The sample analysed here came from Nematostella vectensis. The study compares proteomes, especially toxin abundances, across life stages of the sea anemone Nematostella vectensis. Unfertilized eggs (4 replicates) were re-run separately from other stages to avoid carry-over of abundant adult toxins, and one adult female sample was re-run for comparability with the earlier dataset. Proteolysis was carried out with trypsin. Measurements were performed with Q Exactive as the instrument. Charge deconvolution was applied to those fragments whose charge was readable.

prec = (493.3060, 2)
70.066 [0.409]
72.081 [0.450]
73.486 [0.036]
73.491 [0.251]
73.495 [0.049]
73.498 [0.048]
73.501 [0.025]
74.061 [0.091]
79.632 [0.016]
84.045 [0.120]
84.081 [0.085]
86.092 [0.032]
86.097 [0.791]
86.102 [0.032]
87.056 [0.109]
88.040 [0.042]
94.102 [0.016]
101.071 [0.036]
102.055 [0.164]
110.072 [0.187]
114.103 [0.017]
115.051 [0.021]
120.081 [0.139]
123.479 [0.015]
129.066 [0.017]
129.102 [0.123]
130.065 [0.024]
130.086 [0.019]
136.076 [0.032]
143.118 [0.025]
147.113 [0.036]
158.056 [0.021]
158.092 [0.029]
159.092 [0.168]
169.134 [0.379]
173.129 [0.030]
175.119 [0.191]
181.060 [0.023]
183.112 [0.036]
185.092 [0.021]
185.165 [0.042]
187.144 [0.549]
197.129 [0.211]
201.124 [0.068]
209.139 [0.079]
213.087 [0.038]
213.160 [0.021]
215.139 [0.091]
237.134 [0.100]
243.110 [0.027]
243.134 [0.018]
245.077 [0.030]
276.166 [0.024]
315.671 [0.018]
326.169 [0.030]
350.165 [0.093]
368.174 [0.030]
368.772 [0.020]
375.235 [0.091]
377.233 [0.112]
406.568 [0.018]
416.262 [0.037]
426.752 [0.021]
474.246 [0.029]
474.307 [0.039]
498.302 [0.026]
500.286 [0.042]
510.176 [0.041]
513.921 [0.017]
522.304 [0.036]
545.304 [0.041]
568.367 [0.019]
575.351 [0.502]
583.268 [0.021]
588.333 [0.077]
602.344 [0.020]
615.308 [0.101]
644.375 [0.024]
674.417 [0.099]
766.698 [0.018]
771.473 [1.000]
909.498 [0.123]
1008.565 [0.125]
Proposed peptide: TLPVTVTVR (0.99)
Theoretical neutral mass: 984.5968 Da
Share of listed intensity explained: 56%
Bonds covered: 6 of 8
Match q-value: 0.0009
Source protein: Tudor domain-containing protein (NEMVEDRAFT_v1g214512, A7SMF2)
Location: 703-711
Taxon: Nematostella vectensis
Observed mass: 984.597 Da
Ion assignments:
70.066  immonium P
72.081  immonium V
74.061  a1
86.097  immonium L/I
158.092  y1-NH3
173.129  VT-CO internal
175.119  y1
183.112  VT-H2O internal
187.144  a2
197.129  b2-H2O
201.124  VT internal
215.139  b2
375.235  y3
377.233  y7-H2O(2+)
474.307  y4
575.351  y5
674.417  y6
771.473  y7